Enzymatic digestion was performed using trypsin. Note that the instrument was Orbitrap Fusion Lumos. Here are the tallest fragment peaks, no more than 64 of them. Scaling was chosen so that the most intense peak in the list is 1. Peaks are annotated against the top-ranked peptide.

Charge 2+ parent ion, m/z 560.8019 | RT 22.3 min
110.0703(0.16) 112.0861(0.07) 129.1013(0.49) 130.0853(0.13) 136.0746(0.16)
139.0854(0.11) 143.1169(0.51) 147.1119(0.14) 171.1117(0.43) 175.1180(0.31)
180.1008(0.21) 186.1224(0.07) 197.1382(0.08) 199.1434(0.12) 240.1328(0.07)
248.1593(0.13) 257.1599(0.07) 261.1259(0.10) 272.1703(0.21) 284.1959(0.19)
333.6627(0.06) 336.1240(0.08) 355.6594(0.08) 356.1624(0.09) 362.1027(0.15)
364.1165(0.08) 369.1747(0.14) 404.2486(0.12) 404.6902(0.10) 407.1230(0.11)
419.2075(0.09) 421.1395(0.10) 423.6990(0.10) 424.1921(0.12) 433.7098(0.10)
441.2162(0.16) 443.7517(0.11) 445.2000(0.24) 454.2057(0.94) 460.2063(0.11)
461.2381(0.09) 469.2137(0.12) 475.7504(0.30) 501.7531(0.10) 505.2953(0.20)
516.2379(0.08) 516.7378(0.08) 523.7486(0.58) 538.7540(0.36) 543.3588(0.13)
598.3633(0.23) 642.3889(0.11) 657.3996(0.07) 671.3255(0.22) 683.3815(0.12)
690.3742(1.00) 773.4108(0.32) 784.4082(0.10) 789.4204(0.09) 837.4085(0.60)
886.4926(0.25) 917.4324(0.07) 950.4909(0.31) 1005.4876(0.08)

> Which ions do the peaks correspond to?
690.37 = y7, 837.41 = y8, 143.12 = a2, 129.10 = y1-18, 171.11 = b2, 773.41 = y8-64, 950.49 = y9, 475.75 = y9^2, 886.49 = y9-64, 505.30 = y5, 284.20 = b3, 147.11 = y1, 130.09 = y1-17, 248.16 = y2, 404.25 = y4, 443.75 = y9-64^2, 419.21 = y8^2

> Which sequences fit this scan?
AVIM(ox)GQTGVTK (99%)

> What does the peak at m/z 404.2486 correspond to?
At m/z 404.2486 the ion is y4, which denotes the last 4 residues (GVTK), charge 1+.

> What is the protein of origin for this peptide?
UDP-3-O-(3-hydroxymyristoyl) glucosamine N-acyltransferase (Fjoh_2900, A5FFV6), residues 262 to 272.

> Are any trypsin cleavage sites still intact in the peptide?
No.